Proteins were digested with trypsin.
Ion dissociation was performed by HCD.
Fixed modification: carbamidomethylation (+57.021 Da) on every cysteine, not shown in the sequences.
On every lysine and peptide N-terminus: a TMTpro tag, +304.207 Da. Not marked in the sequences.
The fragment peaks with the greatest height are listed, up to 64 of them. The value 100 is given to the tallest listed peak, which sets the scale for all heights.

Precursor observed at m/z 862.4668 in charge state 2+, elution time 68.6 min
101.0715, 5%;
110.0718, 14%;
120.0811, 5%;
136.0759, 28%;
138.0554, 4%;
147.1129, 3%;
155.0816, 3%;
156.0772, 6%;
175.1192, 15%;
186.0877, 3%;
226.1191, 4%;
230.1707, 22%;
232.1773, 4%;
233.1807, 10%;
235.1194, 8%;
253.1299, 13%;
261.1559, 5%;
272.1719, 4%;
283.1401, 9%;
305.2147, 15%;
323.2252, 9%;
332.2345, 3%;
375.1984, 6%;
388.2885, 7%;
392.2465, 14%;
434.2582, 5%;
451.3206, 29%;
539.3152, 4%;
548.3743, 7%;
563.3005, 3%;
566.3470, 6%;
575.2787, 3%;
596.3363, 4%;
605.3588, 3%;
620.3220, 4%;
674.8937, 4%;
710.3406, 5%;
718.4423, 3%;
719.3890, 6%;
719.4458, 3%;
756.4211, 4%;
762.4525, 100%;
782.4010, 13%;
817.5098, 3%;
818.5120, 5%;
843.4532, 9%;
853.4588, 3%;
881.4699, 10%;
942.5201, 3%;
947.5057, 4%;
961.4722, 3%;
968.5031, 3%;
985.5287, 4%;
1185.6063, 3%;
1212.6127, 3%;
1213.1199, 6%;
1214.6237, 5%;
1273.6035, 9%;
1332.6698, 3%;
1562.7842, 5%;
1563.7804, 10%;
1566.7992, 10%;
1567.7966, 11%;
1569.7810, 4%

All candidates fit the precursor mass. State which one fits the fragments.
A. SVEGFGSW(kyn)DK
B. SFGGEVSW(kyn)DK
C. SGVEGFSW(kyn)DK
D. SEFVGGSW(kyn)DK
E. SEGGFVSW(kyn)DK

Candidate B, SFGGEVSW(kyn)DK. The matched b and y ions number 9 for A, 14 for B, 9 for C, 9 for D and 11 for E.

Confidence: fairly high
What each peak is: 120.0811 [immonium F]; 305.2147 [whole tag]; 392.2465 [b1]; 451.3206 [y1]; 539.3152 [b2]; 566.3470 [y2]; 596.3363 [b3]; 756.4211 [y3]; 782.4010 [b5]; 843.4532 [y4]; 853.4588 [p-H2O^2]; 881.4699 [b6]; 942.5201 [y5]; 968.5031 [b7]; 1185.6063 [y8]; 1273.6035 [b9]; 1332.6698 [y9]